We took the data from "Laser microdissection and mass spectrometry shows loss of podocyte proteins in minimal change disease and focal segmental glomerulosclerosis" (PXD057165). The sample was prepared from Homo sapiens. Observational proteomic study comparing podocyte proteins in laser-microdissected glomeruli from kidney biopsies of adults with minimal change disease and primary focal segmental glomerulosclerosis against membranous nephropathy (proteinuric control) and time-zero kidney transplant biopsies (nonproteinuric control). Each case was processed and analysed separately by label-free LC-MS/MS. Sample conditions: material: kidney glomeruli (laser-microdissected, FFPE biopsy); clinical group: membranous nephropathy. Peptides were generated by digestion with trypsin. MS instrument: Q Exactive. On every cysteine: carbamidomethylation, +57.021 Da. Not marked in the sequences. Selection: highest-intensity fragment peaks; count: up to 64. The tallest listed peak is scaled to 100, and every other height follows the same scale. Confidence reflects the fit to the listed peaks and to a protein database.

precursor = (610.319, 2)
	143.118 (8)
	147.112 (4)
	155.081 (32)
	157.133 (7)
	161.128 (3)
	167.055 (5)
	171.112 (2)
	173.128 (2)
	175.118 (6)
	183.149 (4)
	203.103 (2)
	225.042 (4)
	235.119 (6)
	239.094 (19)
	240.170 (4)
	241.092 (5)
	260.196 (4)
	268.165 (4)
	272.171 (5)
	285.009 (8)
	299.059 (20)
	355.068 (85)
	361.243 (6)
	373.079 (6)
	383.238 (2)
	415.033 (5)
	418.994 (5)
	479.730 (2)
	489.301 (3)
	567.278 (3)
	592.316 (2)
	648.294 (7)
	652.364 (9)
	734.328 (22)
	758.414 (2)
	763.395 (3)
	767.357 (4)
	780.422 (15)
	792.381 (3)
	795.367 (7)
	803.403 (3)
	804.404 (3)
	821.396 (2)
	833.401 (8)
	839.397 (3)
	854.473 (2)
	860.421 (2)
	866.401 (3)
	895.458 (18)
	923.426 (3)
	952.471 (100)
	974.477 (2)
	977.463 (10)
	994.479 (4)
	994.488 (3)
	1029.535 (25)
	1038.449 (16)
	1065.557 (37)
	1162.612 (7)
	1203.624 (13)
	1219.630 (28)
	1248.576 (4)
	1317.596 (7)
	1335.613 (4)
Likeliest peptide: no peptide assigned